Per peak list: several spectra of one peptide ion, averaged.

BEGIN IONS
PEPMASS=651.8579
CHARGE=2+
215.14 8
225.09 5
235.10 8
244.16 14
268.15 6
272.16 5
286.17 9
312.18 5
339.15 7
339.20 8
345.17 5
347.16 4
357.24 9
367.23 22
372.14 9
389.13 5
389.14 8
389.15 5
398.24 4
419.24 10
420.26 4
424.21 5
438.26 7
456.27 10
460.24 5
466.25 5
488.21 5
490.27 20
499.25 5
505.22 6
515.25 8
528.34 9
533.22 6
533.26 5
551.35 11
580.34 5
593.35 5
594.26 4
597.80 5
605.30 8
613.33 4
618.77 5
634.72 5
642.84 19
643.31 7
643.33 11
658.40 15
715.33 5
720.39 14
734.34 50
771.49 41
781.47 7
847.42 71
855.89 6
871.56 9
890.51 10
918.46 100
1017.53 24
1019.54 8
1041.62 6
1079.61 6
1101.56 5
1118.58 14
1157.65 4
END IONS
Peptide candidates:
1. ALTVAIEDAMIR (99%)
Explained intensity: 54%
Cleavages seen: 8 of 11
Order taken from the database: A1-L2, M10-R12
Fragment ions: {"y3": 419.24, "y4": 490.27, "y5": 605.30, "y6": 734.34, "y7": 847.42, "y7^2": 424.21, "y8": 918.46, "y9": 1017.53, "y10": 1118.58, "b3": 286.17, "b5": 456.27, "y10-NH3": 1101.56, "b4-H2O": 367.23, "b5-H2O": 438.26, "b6-H2O": 551.35, "p-H2O^2": 642.84, "p-NH3^2": 643.33, "int. LT": 215.14}

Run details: Source species: Zea mays. Fragmentation used: CID.